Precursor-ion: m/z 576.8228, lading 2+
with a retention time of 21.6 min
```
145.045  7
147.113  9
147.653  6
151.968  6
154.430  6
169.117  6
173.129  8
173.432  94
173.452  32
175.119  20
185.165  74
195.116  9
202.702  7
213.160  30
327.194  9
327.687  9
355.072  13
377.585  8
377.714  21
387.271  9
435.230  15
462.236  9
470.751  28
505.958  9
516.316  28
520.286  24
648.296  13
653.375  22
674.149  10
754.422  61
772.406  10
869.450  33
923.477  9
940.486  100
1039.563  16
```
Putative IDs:
1. IVADTHEVLR, 0.99
Cleavages seen: 8 of 9 | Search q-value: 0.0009 | Neutral mass: 1151.631 Da | Residues whose order the peaks leave open: V8-L9
Peaks accounted for:
m/z 175.119: y1
m/z 185.165: a2
m/z 213.160: b2
m/z 327.194: y5^2
m/z 377.714: y6^2
m/z 387.271: y3
m/z 435.230: y7^2
m/z 462.236: y8-NH3^2
m/z 470.751: y8^2
m/z 516.316: y4
m/z 520.286: y9^2
m/z 653.375: y5
m/z 754.422: y6
m/z 869.450: y7
m/z 940.486: y8
m/z 1039.563: y9

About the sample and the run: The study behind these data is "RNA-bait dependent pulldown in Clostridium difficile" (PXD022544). The specimen is from Clostridioides difficile 630. RNA-binding proteins of Clostridium difficile strain 630 were captured from cell lysate with biotinylated bait RNAs on streptavidin beads and identified by mass spectrometry. Digestion protease: trypsin. Tandem mass spectra were obtained on Orbitrap Fusion by means of HCD fragmentation.